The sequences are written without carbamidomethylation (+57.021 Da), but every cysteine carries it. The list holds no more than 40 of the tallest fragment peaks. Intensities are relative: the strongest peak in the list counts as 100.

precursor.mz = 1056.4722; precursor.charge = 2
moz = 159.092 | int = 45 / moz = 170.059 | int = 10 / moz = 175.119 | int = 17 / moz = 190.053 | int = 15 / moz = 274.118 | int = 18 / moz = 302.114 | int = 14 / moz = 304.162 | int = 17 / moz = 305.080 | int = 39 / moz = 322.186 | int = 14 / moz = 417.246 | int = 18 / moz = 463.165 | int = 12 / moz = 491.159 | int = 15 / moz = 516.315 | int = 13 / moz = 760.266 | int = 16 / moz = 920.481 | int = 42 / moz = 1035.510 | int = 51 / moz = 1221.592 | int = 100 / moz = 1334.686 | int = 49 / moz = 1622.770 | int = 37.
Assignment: (+42.01)-M(+15.99)DWGTELWDQFEVLER [99%]
Theoretical neutral mass: 2110.9306 Da | Error: -0.4 ppm | Observed mass: 2110.930 Da
Peak identities: 159.092 W immonium; 175.119 y1; 190.053 b1; 274.118 int. DW-CO; 302.114 int. DW; 304.162 y2; 305.080 b2; 417.246 y3; 463.165 a3; 491.159 b3; 516.315 y4; 760.266 b6-H2O; 920.481 y7; 1035.510 y8; 1221.592 y9; 1334.686 y10

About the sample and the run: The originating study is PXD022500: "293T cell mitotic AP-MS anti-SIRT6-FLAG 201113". The specimen is from Homo sapiens. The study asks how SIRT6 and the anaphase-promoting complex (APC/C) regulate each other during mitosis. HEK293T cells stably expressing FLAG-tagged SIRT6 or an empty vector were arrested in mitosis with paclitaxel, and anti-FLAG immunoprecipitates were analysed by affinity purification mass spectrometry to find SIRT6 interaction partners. Paclitaxel-arrested 293T cells lysed, anti-FLAG immunoprecipitation, SDS-PAGE, in-gel tryptic digestion; nano-LC C18 120 min gradient, Q Exactive HF-X DDA, ion trap CID MS/MS; Sequest HT/Proteome Discoverer and SAINT scoring. The sample: strain: HEK293T; material: cells; treatment: paclitaxel (mitotic arrest); time: mitosis; medium: DMEM with 10% fetal bovine serum; extract: anti-FLAG immunoprecipitation, in-gel digest. Protein digestion was performed with trypsin. The technique used to fragment the peptides was HCD.